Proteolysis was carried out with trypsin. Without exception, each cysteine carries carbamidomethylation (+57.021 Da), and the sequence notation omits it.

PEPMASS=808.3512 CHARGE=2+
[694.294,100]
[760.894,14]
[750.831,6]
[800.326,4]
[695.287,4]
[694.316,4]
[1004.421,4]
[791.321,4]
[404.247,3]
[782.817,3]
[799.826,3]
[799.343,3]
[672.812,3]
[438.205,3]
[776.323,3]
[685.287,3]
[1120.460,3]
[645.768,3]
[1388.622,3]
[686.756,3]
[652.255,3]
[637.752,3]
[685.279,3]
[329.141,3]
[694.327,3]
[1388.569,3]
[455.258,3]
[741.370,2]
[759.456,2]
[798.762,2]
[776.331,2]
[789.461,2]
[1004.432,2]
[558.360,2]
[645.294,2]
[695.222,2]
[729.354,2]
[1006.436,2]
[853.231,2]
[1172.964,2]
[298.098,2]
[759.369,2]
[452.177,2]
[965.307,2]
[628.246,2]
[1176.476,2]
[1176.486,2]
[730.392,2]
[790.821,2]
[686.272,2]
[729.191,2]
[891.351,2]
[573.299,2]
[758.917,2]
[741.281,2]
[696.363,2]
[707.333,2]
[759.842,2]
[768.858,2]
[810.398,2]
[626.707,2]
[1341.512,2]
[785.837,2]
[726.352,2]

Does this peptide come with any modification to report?
Yes, as follows: phosphorylation on Y10.

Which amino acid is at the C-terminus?
Lysine [K].

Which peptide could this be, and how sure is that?
DLPNGDIDEY(+79.97)EKK, high, 99%

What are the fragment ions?
404.247 y3, 645.768 y10++, 685.287 y11-H2O++, 694.294 y11++, 707.333 b7-H2O, 750.831 y12++, 759.369 precursor-H3PO4++, 776.323 y5, 799.343 precursor-H2O++, 799.826 precursor-NH3++, 800.326 precursor-NH3++ iso1, 891.351 y6, 1004.432 y7, 1176.486 y9